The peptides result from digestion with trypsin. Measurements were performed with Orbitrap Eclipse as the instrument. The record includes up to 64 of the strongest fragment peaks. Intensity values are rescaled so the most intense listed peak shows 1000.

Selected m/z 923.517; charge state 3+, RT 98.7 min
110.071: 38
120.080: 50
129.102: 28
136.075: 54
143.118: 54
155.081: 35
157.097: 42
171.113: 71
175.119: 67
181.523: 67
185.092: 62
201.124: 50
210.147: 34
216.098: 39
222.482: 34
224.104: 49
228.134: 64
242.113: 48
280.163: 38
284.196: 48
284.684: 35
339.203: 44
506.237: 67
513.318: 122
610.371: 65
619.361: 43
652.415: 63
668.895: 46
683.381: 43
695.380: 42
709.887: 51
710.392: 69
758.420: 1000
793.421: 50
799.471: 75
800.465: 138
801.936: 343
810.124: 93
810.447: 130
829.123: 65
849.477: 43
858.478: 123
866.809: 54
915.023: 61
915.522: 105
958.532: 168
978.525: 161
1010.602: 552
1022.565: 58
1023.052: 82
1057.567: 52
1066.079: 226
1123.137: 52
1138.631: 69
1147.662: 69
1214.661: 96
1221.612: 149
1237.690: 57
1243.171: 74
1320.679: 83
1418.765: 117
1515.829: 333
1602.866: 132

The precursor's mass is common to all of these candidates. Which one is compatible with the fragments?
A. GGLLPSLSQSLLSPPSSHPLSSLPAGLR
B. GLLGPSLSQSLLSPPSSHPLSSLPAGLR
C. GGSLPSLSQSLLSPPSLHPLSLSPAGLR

Answer: B
b and y ions matched to peaks: 18 for A, 20 for B and 5 for C.

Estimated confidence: secure, 99%
Peaks accounted for: H immonium (110.071); a(2) (143.118); int. GP (155.081); int. PS-CO (157.097); b(2) (171.113); y(1) (175.119); int. PS (185.092); int. SL (201.124); int. SQ (216.098); int. GPS-H2O (224.104); int. GPS (242.113); b(3) (284.196); int. LPAG (339.203); int. PPSSH (506.237); y(5) (513.318); y(14)^2+ (709.887); y(14)^2+ 13C (710.392); y(15)^2+ (758.420); y(16)-NH3^2+ (793.421); y(8) (800.465); y(16)^2+ (801.936); y(25)^3+ (829.123); y(17)-H2O^2+ (849.477); y(17)^2+ (858.478); y(26)^3+ (866.809); y(18)^2+ (915.023); y(18)^2+ 13C (915.522); y(19)^2+ (958.532); y(10) (1010.602); y(20)^2+ (1022.565); y(21)-NH3^2+ (1057.567); y(21)^2+ (1066.079); y(11) (1147.662); y(24)^2+ (1214.661); y(25)^2+ (1243.171); y(14) (1418.765); y(15) (1515.829); y(16) (1602.866)